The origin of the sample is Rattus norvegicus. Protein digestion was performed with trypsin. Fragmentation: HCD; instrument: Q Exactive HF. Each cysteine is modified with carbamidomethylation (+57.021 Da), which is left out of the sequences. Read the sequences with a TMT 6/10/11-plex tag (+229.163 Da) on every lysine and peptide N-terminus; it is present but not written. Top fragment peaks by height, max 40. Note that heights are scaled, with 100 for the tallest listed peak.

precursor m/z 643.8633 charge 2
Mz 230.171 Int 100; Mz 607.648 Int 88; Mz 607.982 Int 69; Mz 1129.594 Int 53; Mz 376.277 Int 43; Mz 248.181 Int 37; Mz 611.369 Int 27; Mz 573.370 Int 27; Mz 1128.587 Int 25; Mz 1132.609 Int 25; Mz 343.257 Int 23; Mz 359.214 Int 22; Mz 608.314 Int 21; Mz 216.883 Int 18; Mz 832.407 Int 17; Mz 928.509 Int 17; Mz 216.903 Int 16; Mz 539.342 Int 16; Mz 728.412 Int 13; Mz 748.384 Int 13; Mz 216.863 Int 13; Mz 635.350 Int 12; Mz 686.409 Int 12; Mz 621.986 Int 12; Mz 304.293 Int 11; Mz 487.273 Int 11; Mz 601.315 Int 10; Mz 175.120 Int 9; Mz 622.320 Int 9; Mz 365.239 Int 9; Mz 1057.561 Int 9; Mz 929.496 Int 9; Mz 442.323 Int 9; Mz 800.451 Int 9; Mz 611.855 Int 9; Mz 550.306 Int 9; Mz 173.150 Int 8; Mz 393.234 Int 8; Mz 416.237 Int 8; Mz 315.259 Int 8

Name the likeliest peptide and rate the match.
EGANFYK
Assignment confidence: 99%

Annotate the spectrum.
376.277 is y1+, 539.342 is y2+, 686.409 is y3+, 800.451 is y4+, 928.509 is y6+, 359.214 is b1+, 416.237 is b2+, 487.273 is b3+, 601.315 is b4+, 748.384 is b5+, 635.350 is parent-NH3++, 230.171 is whole tag